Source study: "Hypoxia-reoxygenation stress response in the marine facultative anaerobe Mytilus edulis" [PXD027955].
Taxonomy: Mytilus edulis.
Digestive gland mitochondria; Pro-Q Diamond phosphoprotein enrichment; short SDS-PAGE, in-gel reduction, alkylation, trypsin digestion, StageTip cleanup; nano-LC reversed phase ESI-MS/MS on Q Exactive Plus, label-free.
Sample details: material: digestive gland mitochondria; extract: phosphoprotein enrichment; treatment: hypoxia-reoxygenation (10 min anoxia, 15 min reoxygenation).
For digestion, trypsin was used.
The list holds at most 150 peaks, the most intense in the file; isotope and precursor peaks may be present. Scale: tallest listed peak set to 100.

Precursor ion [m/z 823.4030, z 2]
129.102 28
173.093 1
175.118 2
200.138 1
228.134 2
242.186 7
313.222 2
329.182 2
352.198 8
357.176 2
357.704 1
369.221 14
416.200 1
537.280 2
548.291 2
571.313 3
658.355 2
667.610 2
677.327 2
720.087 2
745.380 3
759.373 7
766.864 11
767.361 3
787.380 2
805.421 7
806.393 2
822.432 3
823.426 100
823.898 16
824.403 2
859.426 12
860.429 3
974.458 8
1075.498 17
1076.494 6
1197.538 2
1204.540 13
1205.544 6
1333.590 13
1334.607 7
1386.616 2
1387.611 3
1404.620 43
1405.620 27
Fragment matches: y1 at 175.12 | y3 at 369.22 | y6 at 658.36 | y7 at 745.38 | y8 at 859.43 | y9 at 974.46 | y11 at 1204.54 | y12 at 1333.59 | y13 at 1404.62 | y14²⁺ at 766.86 | b2 at 242.19 | b3 at 313.22 | b5 at 571.31 | b7 at 787.38 | b10 at 1075.50 | y3-NH3 at 352.20 | y13-H2O at 1386.62 | y13-NH3 at 1387.61 | internal KA at 200.14 | internal KAE at 329.18 | y14²⁺ M+1 at 767.36 | y8 M+1 at 860.43 | b10 M+1 at 1076.49 | y11 M+1 at 1205.54 | y13 M+1 at 1405.62
Top hit: IKAEETDNSSTTPPR - 0.99
Modified residues: none | Formula: C67H112N20O28 | Calculated monoisotopic mass: 1644.7955 Da | Intensity explained: 53% | Bonds covered: 12 of 14 | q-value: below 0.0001